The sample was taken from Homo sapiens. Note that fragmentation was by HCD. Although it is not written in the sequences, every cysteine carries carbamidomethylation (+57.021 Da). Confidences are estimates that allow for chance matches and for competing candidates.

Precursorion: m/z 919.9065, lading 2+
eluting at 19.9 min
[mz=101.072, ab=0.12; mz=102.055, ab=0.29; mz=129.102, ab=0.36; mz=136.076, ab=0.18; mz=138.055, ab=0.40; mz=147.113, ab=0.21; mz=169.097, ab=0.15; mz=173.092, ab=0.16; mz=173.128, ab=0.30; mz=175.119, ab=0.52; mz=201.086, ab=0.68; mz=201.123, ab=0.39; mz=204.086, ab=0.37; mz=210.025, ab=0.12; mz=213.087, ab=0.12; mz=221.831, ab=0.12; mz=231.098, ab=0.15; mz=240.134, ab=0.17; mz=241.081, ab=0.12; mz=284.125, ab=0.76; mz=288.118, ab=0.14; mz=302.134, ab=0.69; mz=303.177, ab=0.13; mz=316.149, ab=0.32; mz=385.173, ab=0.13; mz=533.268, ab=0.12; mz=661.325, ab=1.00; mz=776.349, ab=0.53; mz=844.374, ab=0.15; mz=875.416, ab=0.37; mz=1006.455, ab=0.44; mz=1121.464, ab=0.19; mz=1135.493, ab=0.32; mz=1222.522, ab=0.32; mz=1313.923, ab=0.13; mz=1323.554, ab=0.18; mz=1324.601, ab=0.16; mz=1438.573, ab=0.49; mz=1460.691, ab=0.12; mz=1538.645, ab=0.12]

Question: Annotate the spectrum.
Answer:
y1 +R	175.119
y2 +Q	303.177
y4 +TE	533.268
y6 +GA	661.325
y7 +N(deam)	776.349
y8 +V	875.416
y9 +M	1006.455
y10 +E	1135.493
y11 +S	1222.522
b2 +AE	201.086
b3 +T	302.134
b3-H2O	284.125
a2	173.092
internal-TV-CO	173.128
internal-TV	201.123
internal-ET-H2O	213.087
internal-ET	231.098
internal-TVD	316.149
imm Q	101.072
imm E	102.055

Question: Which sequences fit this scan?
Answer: {"AETVDTSEMVN(deam)GATEQR": "99%"}